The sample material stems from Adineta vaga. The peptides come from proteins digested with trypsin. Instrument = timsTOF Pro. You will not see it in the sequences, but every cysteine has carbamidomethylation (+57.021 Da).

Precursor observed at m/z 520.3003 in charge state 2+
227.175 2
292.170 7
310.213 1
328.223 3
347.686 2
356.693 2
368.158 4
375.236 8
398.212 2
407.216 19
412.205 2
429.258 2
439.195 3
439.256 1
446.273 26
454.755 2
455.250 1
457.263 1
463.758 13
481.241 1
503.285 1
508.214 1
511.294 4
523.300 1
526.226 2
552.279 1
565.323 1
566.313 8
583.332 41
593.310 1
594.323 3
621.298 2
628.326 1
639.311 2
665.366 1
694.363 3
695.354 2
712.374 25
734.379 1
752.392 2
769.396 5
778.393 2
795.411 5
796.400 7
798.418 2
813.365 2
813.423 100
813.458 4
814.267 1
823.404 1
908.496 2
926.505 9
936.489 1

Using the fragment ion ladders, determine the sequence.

At charge 2+, a precursor m/z of 520.3003 gives a neutral mass of 1038.586 Da.

For the y series, read from the C-terminus and start from water plus a proton (19.018):
y ion 375.236: +356.218 = unidentified residues
y ion 446.273: +71.037 = A
y ion 583.332: +137.059 = H
y ion 712.374: +129.042 = E
y ion 813.423: +101.049 = T
y ion 926.505: +113.082 = L/I
Last y ion to MH+: 113.09 = L/I

b fragments, read from the N-terminus, starting with one proton (1.007):
b2 227.175: +226.168 = a gap consistent with L/I + L/I
b3 328.223: +101.048 = T
b4 457.263: +129.040 = E
b5 594.323: +137.060 = H
b6 665.366: +71.043 = A
b7 752.392: +87.026 = S
How far from the last b ion to MH+ minus water? 269.19 = a gap (could be L/I + R, in either order)

What the steps support is LLTEHAS{269.19}; they leave the rest open. I and L are not distinguished.

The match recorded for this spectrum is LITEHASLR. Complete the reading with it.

269.19 = LR (calculated 269.185)
The whole peptide comes to 1038.582 Da, against 1038.586 measured.

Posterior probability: 0.99
Interpreted peaks:
375.236: y3
446.273: y4
583.332: y5
292.170: y5++
712.374: y6
356.693: y6++
813.423: y7
407.216: y7++
926.505: y8
463.758: y8++
227.175: b2
328.223: b3
457.263: b4
594.323: b5
665.366: b6
752.392: b7
565.323: y5-H2O
566.313: y5-NH3
694.363: y6-H2O
695.354: y6-NH3
347.686: y6-H2O++
795.411: y7-H2O
796.400: y7-NH3
398.212: y7-H2O++
908.496: y8-H2O
454.755: y8-H2O++
455.250: y8-NH3++
310.213: b3-H2O
439.256: b4-H2O
734.379: b7-H2O
511.294: p-H2O++
368.158: internal TEH
439.195: internal TEHA
481.241: internal ITEH